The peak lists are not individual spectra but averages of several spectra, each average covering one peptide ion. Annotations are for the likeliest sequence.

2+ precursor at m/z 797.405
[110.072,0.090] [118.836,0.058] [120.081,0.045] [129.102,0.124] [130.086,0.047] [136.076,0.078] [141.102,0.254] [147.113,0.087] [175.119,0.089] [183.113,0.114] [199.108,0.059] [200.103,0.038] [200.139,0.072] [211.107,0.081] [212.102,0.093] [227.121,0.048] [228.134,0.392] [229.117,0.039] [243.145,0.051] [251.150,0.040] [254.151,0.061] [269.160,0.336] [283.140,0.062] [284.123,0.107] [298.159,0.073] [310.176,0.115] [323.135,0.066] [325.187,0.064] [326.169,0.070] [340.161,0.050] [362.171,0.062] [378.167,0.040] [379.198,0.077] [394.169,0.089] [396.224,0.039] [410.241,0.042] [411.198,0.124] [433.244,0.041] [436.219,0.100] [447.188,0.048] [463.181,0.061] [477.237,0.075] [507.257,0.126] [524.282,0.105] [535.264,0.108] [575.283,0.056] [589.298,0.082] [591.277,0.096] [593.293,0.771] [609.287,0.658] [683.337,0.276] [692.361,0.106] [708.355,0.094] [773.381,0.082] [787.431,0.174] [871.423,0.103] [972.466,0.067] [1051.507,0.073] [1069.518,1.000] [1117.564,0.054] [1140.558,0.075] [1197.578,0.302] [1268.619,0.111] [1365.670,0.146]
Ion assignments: H immonium 110.07 | Y immonium 136.08 | a2 200.14 | b2-NH3 211.11 | b2 228.13 | b3 325.19 | b4-NH3 379.20 | b4 396.22 | b5-NH3 436.22 | b6-NH3 507.26 | b6 524.28 | y11-NH3 2+ 591.28 | y6-NH3 692.36
Hits:
- INPAGAPTYVPGEHK[+43.0058]: strong, 90%
Mods: carbamylation on K15 | Molecular formula: C71H108N20O22 | Share of listed intensity explained: 17% | Bond coverage: 4 of 14 | Stretches of unproven order: I1-N2, G5-A6, P7-K15

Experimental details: The sample originates from Escherichia coli. Note that fragmentation was by HCD.